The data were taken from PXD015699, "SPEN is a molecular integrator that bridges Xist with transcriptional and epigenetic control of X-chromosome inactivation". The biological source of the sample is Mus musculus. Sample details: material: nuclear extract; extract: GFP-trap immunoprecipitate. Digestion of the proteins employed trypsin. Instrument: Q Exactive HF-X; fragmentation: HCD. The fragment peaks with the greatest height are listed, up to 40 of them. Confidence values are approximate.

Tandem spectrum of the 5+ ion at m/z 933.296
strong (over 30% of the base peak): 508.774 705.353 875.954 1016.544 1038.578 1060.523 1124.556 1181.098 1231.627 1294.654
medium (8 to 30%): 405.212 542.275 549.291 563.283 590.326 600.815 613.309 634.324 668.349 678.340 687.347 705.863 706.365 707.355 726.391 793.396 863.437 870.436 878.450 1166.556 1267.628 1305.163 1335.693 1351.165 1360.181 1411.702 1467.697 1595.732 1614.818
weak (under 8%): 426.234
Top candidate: YIQQTKPLTLERTINLYPLTNYTFGTKEPLYEKDSSVAAR (60%)
Assigned peaks: 1038.58: b17(2+), 705.35: y7, 875.95: y16(2+), 1335.69: y12, 590.33: y6, 668.35: y12(2+), 687.35: y7-18, 405.21: b3, 563.28: y10(2+), 634.32: b5, 426.23: int. PLTN